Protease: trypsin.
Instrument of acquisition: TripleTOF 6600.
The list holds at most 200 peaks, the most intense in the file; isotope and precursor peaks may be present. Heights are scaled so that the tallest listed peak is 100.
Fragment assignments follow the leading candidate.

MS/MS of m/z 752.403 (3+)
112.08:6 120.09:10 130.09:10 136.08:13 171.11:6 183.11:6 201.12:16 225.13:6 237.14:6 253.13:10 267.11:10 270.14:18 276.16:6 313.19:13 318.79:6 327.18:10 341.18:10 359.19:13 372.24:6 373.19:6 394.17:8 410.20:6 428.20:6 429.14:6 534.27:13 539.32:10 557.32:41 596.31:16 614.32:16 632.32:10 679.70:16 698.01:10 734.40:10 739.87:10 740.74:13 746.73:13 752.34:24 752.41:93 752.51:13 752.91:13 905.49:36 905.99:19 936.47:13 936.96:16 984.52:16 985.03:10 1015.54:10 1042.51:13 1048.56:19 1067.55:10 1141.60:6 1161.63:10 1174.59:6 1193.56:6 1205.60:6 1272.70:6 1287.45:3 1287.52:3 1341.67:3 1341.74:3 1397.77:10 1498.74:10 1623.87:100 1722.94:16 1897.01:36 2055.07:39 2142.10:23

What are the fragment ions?
130.09,y1-NH3
136.08,Y immonium
201.12,b2
276.16,y2
341.18,b4-H2O
359.19,b4
428.20,b5-H2O
539.32,y5-H2O
557.32,y5
614.32,b7-H2O
632.32,b7
746.73,precursor-NH3+++
905.49,y16++
984.52,y18++
1048.56,y9
1161.63,y10
1397.77,y12
1623.87,y14
1722.94,y15
1897.01,y17
2055.07,y19
2142.10,y20

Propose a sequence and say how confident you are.
LSSASSVPEVHLSQYIPALEK
Certainty: very high, 99%
Runners-up: none

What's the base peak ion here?
At m/z 1623.87 the ion is y14, which denotes the last 14 residues (PEVHLSQYIPALEK), charge 1+.

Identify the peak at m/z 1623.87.
It is y14 at m/z 1623.87: the last 14 residues (PEVHLSQYIPALEK), charge 1+.